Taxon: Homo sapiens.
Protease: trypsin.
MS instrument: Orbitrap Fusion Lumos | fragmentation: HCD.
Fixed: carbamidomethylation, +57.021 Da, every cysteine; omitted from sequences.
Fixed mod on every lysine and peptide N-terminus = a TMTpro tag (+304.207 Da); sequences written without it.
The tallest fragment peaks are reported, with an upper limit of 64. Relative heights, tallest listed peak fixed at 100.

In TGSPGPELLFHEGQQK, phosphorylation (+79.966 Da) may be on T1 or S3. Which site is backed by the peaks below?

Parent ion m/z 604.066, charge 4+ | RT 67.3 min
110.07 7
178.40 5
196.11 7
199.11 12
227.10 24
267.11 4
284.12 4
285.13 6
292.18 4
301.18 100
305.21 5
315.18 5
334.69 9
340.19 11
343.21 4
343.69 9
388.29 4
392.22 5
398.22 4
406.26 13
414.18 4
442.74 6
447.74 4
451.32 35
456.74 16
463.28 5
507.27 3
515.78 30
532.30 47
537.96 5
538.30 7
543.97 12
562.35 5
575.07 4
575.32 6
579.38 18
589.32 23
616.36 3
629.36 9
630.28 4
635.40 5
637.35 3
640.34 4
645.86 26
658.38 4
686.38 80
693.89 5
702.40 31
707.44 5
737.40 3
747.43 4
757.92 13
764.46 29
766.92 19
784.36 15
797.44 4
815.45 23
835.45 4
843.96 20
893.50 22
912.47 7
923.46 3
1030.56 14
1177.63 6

The modification sits at S3, so the peptide is TGS[Phospho]PGPELLFHEGQQK. Evidence: b1 at 406.26 and b2 at 463.28. Fits S3. Does not fit T1.

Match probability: 99%
Peak annotations: [(686.38, "b5-H3PO4"), (532.30, "b3-H3PO4"), (451.32, "y1"), (702.40, "y9(2+)"), (515.78, "y6(2+)"), (764.46, "y4"), (645.86, "y8(2+)"), (227.10, "internal PE"), (589.32, "y7(2+)"), (815.45, "y11(2+)"), (893.50, "y5"), (843.96, "y12(2+)"), (766.92, "y10(2+)"), (579.38, "y2"), (784.36, "b5"), (1030.56, "y6"), (757.92, "y10-H2O(2+)"), (406.26, "b1"), (543.97, "y11(3+)"), (199.11, "internal PE-CO"), (340.19, "internal PEL"), (629.36, "b4-H3PO4"), (110.07, "H immonium"), (912.47, "b7-H3PO4"), (1177.63, "y7"), (285.13, "internal FH"), (305.21, "tag ion"), (463.28, "b2"), (562.35, "y2-NH3"), (693.89, "y9-NH3(2+)"), (707.44, "y3"), (398.22, "internal LFH"), (630.28, "b3"), (747.43, "y4-NH3"), (835.45, "y12-NH3(2+)"), (267.11, "internal HE"), (414.18, "internal FHE"), (284.12, "internal GPE"), (737.40, "internal PELLFH"), (637.35, "y8-NH3(2+)"), (507.27, "y6-NH3(2+)")]